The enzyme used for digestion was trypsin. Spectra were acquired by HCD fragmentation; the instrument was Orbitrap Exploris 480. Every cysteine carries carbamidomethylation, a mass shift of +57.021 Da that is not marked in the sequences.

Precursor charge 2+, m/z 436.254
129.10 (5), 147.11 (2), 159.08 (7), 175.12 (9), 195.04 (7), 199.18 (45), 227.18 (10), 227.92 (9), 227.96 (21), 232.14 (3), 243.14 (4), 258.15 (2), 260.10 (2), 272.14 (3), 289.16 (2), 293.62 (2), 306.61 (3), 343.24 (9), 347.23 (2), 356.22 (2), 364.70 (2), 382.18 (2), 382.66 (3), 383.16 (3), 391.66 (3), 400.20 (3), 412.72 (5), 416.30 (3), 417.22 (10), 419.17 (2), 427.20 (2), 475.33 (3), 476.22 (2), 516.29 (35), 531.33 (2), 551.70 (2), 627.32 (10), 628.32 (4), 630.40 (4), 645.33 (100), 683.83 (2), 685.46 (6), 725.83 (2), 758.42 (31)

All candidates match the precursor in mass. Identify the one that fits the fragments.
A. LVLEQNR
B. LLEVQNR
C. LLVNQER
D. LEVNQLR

Chosen: B (LLEVQNR).

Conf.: firm
Labelled peaks:
m/z 175.12: y1
m/z 289.16: y2
m/z 417.22: y3
m/z 516.29: y4
m/z 645.33: y5
m/z 758.42: y6
m/z 227.18: b2
m/z 356.22: b3
m/z 272.14: y2-NH3
m/z 400.20: y3-NH3
m/z 627.32: y5-H2O
m/z 199.18: a2
m/z 243.14: internal LE